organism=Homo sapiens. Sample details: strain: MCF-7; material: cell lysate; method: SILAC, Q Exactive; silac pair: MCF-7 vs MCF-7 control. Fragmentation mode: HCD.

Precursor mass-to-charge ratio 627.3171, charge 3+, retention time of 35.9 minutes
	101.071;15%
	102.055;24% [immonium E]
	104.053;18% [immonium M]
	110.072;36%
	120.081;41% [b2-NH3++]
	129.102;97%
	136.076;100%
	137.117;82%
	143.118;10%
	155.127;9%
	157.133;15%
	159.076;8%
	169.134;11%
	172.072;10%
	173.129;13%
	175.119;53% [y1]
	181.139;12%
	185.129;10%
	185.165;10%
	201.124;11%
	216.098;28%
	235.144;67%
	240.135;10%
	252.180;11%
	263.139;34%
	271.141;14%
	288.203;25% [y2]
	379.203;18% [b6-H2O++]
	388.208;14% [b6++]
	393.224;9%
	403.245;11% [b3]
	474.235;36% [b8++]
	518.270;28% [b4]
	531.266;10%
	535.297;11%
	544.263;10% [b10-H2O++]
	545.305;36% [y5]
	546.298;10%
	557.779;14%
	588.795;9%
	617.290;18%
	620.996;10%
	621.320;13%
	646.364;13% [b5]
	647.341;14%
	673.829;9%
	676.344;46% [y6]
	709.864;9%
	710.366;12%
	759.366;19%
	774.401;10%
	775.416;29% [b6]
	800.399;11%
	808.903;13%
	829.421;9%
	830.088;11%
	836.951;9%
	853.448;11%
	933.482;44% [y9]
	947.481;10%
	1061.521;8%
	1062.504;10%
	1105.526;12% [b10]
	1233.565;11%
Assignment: RVFDKEGN[+0.9840]GTVMGAEIR
P(correct): 0.80
Not ruled out: RVFDKEGN[+0.9840]GTVMGAELR (confidence 0.20)
Mass alone cannot separate the I and L versions.
Observed mass: 1878.929 Da